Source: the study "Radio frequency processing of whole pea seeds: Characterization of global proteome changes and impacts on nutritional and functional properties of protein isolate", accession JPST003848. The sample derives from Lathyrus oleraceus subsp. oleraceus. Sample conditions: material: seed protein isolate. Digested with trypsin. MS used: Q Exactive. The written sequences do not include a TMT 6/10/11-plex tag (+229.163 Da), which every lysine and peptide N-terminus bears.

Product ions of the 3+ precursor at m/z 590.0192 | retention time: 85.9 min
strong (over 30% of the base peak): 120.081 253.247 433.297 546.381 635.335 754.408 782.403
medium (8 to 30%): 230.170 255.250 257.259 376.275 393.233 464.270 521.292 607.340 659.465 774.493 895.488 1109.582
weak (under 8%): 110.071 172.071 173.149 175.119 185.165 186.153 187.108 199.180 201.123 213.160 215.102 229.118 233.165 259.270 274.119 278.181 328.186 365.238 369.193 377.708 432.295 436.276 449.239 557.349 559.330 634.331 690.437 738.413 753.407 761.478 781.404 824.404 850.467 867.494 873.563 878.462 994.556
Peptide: YAGNFIVDLLGK
Confidence in the match: 0.99
PTMs: only the fixed ones
Molecular formula: C78[13C]8H136N16[15N]2O21
Calculated monoisotopic mass: 1767.0337 Da
Precursor error: +1.2 ppm
Explained intensity: 80%
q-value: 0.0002
Peak identities: {"F immonium": 120.081, "internal-GN": 172.071, "internal-IV-CO": 185.165, "internal-VD-CO": 187.108, "internal-DL-CO": 201.123, "internal-IV": 213.160, "internal-VD": 215.102, "internal-DL": 229.118, "tag ion": 230.170, "internal-IVD": 328.186, "a1": 365.238, "y1": 376.275, "b1": 393.233, "y2": 433.297, "a2": 436.276, "b2": 464.270, "b3": 521.292, "y3": 546.381, "a4": 607.340, "b4": 635.335, "y4": 659.465, "a5": 754.408, "y5": 774.493, "b5": 782.403, "a6": 867.494, "y6": 873.563, "b6-NH3": 878.462, "b6": 895.488, "b7": 994.556, "b8": 1109.582}